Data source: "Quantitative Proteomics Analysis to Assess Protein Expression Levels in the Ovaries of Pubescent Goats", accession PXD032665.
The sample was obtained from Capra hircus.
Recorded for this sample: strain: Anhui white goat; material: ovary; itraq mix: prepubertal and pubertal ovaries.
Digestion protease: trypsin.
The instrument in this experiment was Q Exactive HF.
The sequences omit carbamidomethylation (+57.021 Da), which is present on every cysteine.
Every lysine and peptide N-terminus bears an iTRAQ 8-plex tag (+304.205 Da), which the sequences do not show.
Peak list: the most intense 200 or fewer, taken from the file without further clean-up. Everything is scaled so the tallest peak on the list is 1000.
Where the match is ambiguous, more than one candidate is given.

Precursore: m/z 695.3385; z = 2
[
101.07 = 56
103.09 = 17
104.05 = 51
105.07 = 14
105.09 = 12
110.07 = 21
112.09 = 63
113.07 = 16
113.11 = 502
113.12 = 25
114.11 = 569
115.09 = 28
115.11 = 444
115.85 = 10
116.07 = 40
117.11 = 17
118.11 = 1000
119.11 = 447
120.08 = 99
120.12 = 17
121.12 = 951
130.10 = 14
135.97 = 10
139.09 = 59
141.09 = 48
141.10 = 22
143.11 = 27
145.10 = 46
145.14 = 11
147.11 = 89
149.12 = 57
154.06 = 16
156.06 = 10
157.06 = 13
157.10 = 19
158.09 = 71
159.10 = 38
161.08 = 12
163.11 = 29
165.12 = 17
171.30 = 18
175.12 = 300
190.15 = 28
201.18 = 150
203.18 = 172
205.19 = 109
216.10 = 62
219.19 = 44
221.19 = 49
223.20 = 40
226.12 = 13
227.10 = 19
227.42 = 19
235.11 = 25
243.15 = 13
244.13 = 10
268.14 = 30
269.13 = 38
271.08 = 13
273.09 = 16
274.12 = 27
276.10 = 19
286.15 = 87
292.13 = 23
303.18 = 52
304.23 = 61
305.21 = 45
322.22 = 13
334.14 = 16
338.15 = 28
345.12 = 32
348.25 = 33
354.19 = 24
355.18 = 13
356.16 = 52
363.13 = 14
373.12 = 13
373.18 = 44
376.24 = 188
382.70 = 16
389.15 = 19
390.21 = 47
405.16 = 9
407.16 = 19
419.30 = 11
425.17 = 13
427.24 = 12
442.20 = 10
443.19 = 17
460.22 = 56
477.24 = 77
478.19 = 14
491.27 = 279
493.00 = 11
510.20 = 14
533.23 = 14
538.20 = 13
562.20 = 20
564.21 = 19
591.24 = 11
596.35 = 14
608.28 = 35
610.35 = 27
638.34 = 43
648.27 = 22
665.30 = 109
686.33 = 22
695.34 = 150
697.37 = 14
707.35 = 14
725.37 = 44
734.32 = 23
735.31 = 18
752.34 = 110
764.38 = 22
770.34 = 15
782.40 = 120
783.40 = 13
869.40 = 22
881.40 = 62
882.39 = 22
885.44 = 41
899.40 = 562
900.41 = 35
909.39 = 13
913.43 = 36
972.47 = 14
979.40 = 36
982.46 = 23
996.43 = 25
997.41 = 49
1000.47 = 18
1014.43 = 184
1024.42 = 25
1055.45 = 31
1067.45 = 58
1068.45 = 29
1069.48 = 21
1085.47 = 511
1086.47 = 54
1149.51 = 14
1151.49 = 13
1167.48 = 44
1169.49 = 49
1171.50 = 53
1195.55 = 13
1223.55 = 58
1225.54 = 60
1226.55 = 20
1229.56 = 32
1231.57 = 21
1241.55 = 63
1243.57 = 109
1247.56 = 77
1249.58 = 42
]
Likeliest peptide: ADFSGMSSQR
Confidence: 99%
Formula: C50[13C]7H92N17[15N]O20S; Calculated mass: 1388.6661 Da; Share of listed intensity explained: 67%; Cleavages seen: 9 of 9; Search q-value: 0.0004; Precursor neutral mass: 1388.662 Da; Residues the ladder does not order: none
Marked peaks:
* 175.12 = y1 +R
* 303.18 = y2 +Q
* 390.21 = y3 +S
* 477.24 = y4 +S
* 608.28 = y5 +M
* 665.30 = y6 +G
* 752.34 = y7 +S
* 899.40 = y8 +F
* 1014.43 = y9 +D
* 376.24 = b1 +A
* 491.27 = b2 +D
* 638.34 = b3 +F
* 725.37 = b4 +S
* 782.40 = b5 +G
* 913.43 = b6 +M
* 1000.47 = b7 +S
* 158.09 = y1-NH3
* 286.15 = y2-NH3
* 373.18 = y3-NH3
* 460.22 = y4-NH3
* 591.24 = y5-NH3
* 648.27 = y6-NH3
* 734.32 = y7-H2O
* 735.31 = y7-NH3
* 881.40 = y8-H2O
* 882.39 = y8-NH3
* 996.43 = y9-H2O
* 997.41 = y9-NH3
* 707.35 = b4-H2O
* 764.38 = b5-H2O
* 982.46 = b7-H2O
* 1069.48 = b8-H2O
* 348.25 = a1
* 610.35 = a3
* 885.44 = a6
* 686.33 = precursor-H2O++
* 695.34 = precursor++
* 216.10 = SQ internal
* 235.11 = FS internal
* 274.12 = FSG-H2O internal
* 276.10 = SGM internal
* 292.13 = FSG internal
* 363.13 = SGMS internal
* 101.07 = imm(Q)
* 104.05 = imm(M)
* 112.09 = imm(R-NH3)
* 113.11 = tag reporter
* 113.12 = tag reporter
* 114.11 = tag reporter
* 115.11 = tag reporter
* 117.11 = tag reporter
* 118.11 = tag reporter
* 119.11 = tag reporter
* 120.12 = tag reporter
* 121.12 = tag reporter
* 783.40 = b5 13C
* 900.41 = y8 13C